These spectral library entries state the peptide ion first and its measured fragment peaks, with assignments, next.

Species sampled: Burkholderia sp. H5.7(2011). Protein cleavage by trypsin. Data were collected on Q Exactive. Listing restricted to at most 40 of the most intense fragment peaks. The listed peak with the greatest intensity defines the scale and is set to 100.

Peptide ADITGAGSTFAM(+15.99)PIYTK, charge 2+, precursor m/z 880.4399
129.103; 32 <y1-H2O>
147.113; 27 <y1>
159.077; 9 <a2>
175.120; 21
187.072; 9 <b2>
200.103; 15
207.987; 30
215.139; 20 <internal IT>
248.161; 22 <y2>
300.157; 17 <b3>
327.130; 15
398.169; 9
401.204; 26 <b4>
411.223; 40 <y3>
416.178; 18
458.226; 9 <b5>
621.363; 100 <y5>
704.398; 9 <y6-CH4SO>
737.847; 23
768.393; 18 <y6>
839.426; 31 <y7>
859.402; 17
922.492; 14
986.496; 18 <y8>
1023.551; 16 <y9-CH4SO>
1085.517; 19
1087.547; 20 <y9>
1149.555; 35
1167.607; 46 <y11-CH4SO>
1168.596; 20
1174.573; 16 <y10>
1184.593; 13
1231.606; 50 <y11>
1248.608; 30
1282.620; 17
1283.616; 24
1295.658; 21 <y13-CH4SO>
1302.632; 16 <y12>
1359.667; 30 <y13>
1474.699; 16
P(correct): 99%